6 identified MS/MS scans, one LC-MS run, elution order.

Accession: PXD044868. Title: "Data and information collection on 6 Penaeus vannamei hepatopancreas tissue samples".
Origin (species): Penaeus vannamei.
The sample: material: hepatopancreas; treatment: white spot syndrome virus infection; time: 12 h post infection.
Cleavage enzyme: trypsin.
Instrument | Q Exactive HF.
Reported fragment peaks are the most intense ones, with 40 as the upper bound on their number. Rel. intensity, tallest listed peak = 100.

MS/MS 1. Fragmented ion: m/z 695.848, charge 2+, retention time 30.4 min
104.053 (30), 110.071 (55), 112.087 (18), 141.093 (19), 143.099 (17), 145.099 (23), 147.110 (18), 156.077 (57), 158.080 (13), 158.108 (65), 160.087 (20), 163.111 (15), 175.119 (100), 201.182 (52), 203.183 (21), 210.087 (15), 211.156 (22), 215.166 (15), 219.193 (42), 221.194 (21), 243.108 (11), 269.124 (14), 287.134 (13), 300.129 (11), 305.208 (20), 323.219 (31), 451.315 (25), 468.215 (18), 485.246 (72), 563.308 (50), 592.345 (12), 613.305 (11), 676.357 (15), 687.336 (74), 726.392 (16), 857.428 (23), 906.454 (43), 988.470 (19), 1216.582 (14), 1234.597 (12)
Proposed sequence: RVNDQLMMVER [0.99]
Matched intensity: 40%
Ions assigned: 175.119 = y1; 687.336 = precursor-NH3 2+; 485.246 = b4; 906.454 = y7; 104.053 = immonium M; 857.428 = b7; 988.470 = b8; 112.087 = immonium R-NH3; 468.215 = b4-NH3; 726.392 = b6; 1216.582 = b10; 287.134 = y2-NH3; 1234.597 = y10; 613.305 = b5

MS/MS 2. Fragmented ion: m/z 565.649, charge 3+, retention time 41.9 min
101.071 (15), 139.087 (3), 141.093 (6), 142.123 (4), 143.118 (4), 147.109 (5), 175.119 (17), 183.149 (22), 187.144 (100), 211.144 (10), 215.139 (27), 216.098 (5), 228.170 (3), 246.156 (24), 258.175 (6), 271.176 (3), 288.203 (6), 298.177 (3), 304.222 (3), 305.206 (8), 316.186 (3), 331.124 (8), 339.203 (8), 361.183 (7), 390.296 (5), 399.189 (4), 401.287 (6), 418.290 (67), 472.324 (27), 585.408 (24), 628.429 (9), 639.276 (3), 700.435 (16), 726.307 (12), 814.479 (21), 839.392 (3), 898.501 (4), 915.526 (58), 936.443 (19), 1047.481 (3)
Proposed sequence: [iTRAQ8plex]-IPIQPISYDDAR with an M+3 precursor [0.99]
Matched intensity: 34%
Ions assigned: 418.290 = b1; 246.156 = y2; 936.443 = y8; 175.119 = y1; 101.071 = immonium Q; 726.307 = y6; 628.429 = b3; 339.203 = int(PIQ); 361.183 = y3; 390.296 = a1; 298.177 = int(PIS); 839.392 = y7; 639.276 = y5; 1047.481 = y9-NH3

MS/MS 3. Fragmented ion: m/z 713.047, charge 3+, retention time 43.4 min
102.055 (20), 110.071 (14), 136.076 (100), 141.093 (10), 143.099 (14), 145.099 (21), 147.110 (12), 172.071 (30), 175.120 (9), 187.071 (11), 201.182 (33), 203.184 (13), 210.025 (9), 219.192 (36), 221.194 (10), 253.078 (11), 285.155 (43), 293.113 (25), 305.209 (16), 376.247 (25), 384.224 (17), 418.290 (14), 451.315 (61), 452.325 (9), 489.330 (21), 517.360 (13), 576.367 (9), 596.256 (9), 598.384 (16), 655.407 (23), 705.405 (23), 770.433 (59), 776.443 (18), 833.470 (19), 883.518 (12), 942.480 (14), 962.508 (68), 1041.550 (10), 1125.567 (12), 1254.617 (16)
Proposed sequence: [iTRAQ8plex]-ALSEAGEYELN[Deamidated]GFK[iTRAQ8plex] [0.99]
Matched intensity: 60%
Ions assigned: 136.076 = immonium Y; 962.508 = b7; 451.315 = y1; 770.433 = y4; 293.113 = int(EY); 376.247 = b1; 705.405 = b4; 655.407 = y3; 489.330 = b2; 102.055 = immonium E; 833.470 = b6; 776.443 = b5; 598.384 = y2; 1254.617 = b9; 883.518 = y5; 1125.567 = b8; 187.071 = int(GE); 576.367 = b3

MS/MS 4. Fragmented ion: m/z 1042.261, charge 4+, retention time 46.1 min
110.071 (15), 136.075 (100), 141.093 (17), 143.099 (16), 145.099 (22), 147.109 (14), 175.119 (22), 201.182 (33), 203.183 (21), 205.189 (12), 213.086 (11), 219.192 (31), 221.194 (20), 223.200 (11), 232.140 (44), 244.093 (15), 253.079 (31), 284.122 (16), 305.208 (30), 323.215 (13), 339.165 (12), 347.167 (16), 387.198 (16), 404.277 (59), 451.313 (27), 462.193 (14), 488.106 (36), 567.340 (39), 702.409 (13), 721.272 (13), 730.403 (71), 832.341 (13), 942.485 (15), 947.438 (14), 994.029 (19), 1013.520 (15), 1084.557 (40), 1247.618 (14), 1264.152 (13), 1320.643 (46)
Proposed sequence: [iTRAQ8plex]-VYYPN[Deamidated]AAYAQDVAEDGM[Oxidation]PHK[iTRAQ8plex]PYILLSGDDDGR [0.85]
Matched intensity: 61%
Ions assigned: 136.075 = immonium Y; 730.403 = b3; 404.277 = b1; 1320.643 = y12; 232.140 = y2; 1084.557 = b7; 567.340 = b2; 175.119 = y1; 994.029 = y15 2+; 284.122 = int(PN[Deamidated]A); 347.167 = y3; 1013.520 = b6; 244.093 = int(QD); 942.485 = b5; 110.071 = immonium H; 1247.618 = b8; 462.193 = y4; 947.438 = y9; 721.272 = y7; 702.409 = a3; 213.086 = int(PN[Deamidated])

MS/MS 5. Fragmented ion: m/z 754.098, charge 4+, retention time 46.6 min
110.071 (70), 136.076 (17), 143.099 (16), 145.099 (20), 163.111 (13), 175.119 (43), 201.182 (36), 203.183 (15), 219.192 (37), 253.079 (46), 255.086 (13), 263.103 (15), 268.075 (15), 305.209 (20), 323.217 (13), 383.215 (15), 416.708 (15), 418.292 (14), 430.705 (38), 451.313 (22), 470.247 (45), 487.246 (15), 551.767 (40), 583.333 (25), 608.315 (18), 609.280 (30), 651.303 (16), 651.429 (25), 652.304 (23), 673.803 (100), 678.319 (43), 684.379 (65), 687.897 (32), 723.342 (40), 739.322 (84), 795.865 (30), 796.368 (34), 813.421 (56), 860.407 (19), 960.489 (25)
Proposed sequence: [iTRAQ8plex]-STDDHLEN[Deamidated]EMIFDSNFETLSHAR [0.98]
Matched intensity: 64%
Ions assigned: 673.803 = b9 2+; 739.322 = b10 2+; 110.071 = immonium H; 684.379 = y6; 813.421 = y7; 470.247 = y4; 175.119 = y1; 723.342 = b4; 551.767 = b7 2+; 430.705 = b5 2+; 796.368 = b11 2+ isotope; 609.280 = b8 2+; 795.865 = b11 2+; 960.489 = y8; 583.333 = y5; 860.407 = b5; 608.315 = b3; 263.103 = int(FD); 487.246 = b6 2+; 383.215 = y3

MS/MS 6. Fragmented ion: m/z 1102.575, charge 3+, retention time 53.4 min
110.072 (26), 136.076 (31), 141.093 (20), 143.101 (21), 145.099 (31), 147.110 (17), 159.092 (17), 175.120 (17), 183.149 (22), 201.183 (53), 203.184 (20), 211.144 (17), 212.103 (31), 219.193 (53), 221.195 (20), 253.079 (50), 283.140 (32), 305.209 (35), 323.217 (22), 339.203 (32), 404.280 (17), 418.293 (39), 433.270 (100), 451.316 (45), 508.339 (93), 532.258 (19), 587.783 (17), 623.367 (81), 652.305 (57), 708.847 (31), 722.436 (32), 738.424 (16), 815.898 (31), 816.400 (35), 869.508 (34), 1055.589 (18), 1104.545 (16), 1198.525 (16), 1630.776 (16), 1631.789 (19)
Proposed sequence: [iTRAQ8plex]-QPAHFEC[Carbamidomethyl]ELVDPNAPIQWFVN[Deamidated]GK[iTRAQ8plex] [0.99]
Matched intensity: 62%
Ions assigned: 433.270 = b1; 508.339 = y2; 623.367 = y3; 652.305 = b8 2+; 451.316 = y1; 816.400 = b11 2+ isotope; 869.508 = y5; 722.436 = y4; 339.203 = int(PIQ); 283.140 = int(PNA); 708.847 = b9 2+; 815.898 = b11 2+; 212.103 = int(PN); 110.072 = immonium H; 183.149 = int(PI-CO); 1631.789 = b11 isotope; 1055.589 = y6; 159.092 = immonium W; 587.783 = b7 2+; 211.144 = int(PI); 1630.776 = b11; 738.424 = b4